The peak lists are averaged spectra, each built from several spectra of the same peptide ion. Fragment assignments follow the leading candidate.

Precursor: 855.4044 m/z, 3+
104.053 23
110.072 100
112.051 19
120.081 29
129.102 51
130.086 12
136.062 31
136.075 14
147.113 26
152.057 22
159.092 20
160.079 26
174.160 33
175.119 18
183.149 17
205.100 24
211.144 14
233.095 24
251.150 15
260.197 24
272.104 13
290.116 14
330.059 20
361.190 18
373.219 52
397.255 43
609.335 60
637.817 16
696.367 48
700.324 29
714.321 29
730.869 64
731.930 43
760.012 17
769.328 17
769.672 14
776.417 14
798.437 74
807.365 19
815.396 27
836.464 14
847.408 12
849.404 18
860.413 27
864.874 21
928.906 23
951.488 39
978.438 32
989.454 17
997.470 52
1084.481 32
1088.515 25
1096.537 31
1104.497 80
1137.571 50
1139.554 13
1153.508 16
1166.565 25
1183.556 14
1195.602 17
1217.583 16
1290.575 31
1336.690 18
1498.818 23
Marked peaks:
immonium H	110.072
b10+	1104.497
y5+	609.335
y1-H2O+	129.102
y9+	1137.571
y3+	397.255
y8+	951.488
b16++	978.438
b18++	1084.481
b11+	1290.575
b12++	714.321
y1+	147.113
y17++	1088.515
y19++	1166.565
a2+	205.100
y2+	260.197
b2+	233.095
b15++	928.906
immonium M	104.053
b14++	864.874
immonium W	159.092
b13++	807.365
p-H2O+++	849.404
y10++	637.817
int HL	251.150
b3+	290.116
y7+	836.464
b3-H2O+	272.104
y1-NH3+	130.086
Potential peptides:
1) MTGVTVDREDWHWDQVPDHLK, confident
Modified residues: none; Matched intensity: 50%; From protein: ATP-dependent RNA helicase HrpA (hrpA, P43329); Position in protein: 950-970; Order taken from the database: M1-T2, T5-D10, P17-D18

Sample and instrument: Organism(s): Escherichia coli. Peptides were fragmented with HCD.